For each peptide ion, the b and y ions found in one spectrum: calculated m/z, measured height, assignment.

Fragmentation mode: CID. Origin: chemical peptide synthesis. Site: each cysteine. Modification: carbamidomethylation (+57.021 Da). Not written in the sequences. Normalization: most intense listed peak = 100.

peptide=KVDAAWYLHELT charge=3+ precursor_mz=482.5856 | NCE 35
336.179 = 5 (b6++), 388.203 = 3 (y6++), 417.711 = 3 (b7++), 474.253 = 2 (b8++), 485.272 = 2 (b5), 607.304 = 2 (b10++), 612.335 = 2 (y5), 663.846 = 100 (b11++), 671.351 = 6 (b6), 775.398 = 2 (y6)
834.414 = 3 (b7)

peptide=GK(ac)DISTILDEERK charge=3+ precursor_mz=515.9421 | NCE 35
228.134 = 7 (b2), 303.214 = 2 (y2), 343.161 = 4 (b3), 502.275 = 1 (y8++), 545.791 = 8 (y9++), 561.299 = 1 (y4), 602.333 = 14 (y10++), 659.846 = 100 (y11++), 676.326 = 2 (y5), 700.357 = 1 (b12++)
789.410 = 2 (y6)

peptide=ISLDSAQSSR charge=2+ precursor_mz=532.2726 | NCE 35
175.119 = 5 (y1), 201.123 = 24 (b2), 262.151 = 11 (y2), 314.207 = 3 (b3), 349.183 = 35 (y3), 375.672 = 3 (y7++), 429.234 = 35 (b4), 432.215 = 76 (y8++), 475.731 = 16 (y9++), 477.242 = 37 (y4)
516.266 = 15 (b5), 548.279 = 29 (y5), 587.304 = 10 (b6), 635.311 = 66 (y6), 715.362 = 19 (b7), 750.338 = 87 (y7), 802.394 = 5 (b8), 863.422 = 100 (y8), 889.426 = 3 (b9), 950.454 = 37 (y9)

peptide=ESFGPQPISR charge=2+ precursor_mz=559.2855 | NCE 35
175.119 = 3 (y1), 262.151 = 17 (y2), 300.677 = 2 (y5++), 349.203 = 15 (y6++), 364.150 = 1 (b3), 375.235 = 3 (y3), 377.714 = 14 (y7++), 421.172 = 3 (b4), 451.248 = 45 (y8++), 472.288 = 100 (y4)
494.764 = 2 (y9++), 518.225 = 2 (b5), 600.346 = 3 (y5), 646.283 = 5 (b6), 697.399 = 25 (y6), 754.421 = 19 (y7), 856.420 = 3 (b8), 901.489 = 3 (y8)

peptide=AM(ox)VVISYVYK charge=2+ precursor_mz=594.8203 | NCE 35
219.080 = 38 (b2), 310.176 = 9 (y2), 318.148 = 45 (b3), 409.245 = 6 (y3), 417.217 = 32 (b4), 485.784 = 3 (y8++), 530.301 = 25 (b5), 559.302 = 14 (y9++), 572.308 = 18 (y4), 617.333 = 6 (b6)
659.340 = 48 (y5), 772.424 = 86 (y6), 780.396 = 2 (b7), 871.492 = 93 (y7), 879.464 = 4 (b8), 970.561 = 100 (y8), 1042.528 = 6 (b9)

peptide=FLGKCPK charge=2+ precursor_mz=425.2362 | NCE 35
147.113 = 1 (y1), 244.166 = 2 (y2), 261.160 = 14 (b2), 295.160 = 5 (y5++), 318.181 = 1 (b3), 352.183 = 19 (b6++), 404.196 = 10 (y3), 532.291 = 3 (y4), 589.313 = 100 (y5), 606.307 = 3 (b5)
702.397 = 7 (y6), 703.360 = 3 (b6)

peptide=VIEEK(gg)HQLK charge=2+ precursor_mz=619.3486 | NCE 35
213.160 = 27 (b2), 260.197 = 20 (y2), 342.202 = 7 (b3), 357.195 = 2 (b5++), 384.230 = 4 (y5++), 388.255 = 25 (y3), 448.751 = 7 (y6++), 471.245 = 10 (b4), 489.754 = 9 (b7++), 513.272 = 100 (y7++)
525.314 = 52 (y4), 546.296 = 26 (b8++), 569.814 = 51 (y8++), 713.383 = 26 (b5), 767.452 = 62 (y5), 850.442 = 38 (b6), 896.495 = 41 (y6), 978.500 = 46 (b7), 1025.537 = 88 (y7), 1091.584 = 76 (b8)
1138.621 = 3 (y8)